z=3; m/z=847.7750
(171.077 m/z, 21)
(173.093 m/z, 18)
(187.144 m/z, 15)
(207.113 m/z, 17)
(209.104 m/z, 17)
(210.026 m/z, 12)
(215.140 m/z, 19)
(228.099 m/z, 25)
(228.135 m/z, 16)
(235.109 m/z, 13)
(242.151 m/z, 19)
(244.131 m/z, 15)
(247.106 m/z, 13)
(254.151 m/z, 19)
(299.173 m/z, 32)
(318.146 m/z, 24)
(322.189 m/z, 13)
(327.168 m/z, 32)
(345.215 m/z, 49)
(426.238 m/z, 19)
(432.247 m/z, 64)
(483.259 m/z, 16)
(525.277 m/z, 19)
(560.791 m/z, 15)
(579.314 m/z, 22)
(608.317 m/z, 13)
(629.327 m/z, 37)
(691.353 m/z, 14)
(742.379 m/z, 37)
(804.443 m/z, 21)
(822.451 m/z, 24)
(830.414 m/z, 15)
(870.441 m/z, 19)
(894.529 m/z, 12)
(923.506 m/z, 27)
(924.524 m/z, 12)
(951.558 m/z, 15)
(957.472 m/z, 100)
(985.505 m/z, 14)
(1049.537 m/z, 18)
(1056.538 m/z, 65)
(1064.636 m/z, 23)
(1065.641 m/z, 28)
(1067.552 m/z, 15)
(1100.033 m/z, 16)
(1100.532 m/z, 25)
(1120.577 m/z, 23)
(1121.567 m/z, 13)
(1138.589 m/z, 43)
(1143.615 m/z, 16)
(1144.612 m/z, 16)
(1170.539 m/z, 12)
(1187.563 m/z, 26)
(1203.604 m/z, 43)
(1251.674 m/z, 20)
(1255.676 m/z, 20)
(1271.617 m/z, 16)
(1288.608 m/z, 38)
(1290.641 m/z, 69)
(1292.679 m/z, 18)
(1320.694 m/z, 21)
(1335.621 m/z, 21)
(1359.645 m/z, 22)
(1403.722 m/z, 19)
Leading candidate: AHIGQTTLTGSALSFVSQYFSPTK
Match confidence: firm, 99%
Mods: none; Theoretical neutral mass: 2540.2911 Da; Bonds covered: 16 of 23; Specificity: one end was not made by the enzyme
Fragment annotation: y3 345.215, y4 432.247, y5 579.314, y6 742.379, y7 870.441, y8 957.472, y9 1056.538, y10 1203.604, y11 1290.641, y12 1403.722, b2 209.104, b3 322.189, b6 608.317, b8 822.451, b9 923.506, b11 1067.552, b12 1138.589, b13 1251.674, b7-18 691.353, b8-18 804.443, b11-18 1049.537, b11-18^2 525.277, b12-18 1120.577, b12-17 1121.567, b12-18^2 560.791, b14-18 1320.694, internal TL-28 187.144, internal SF-28 207.113, internal TL 215.140, internal SF 235.109, internal IGQ 299.173

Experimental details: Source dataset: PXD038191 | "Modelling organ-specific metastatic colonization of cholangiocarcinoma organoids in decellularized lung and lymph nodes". Sample from Homo sapiens. The sample: material: decellularized lung tissue. The protein sample was treated with trypsin for digestion. Acquisition details: instrument Orbitrap Fusion Lumos, fragmentation HCD.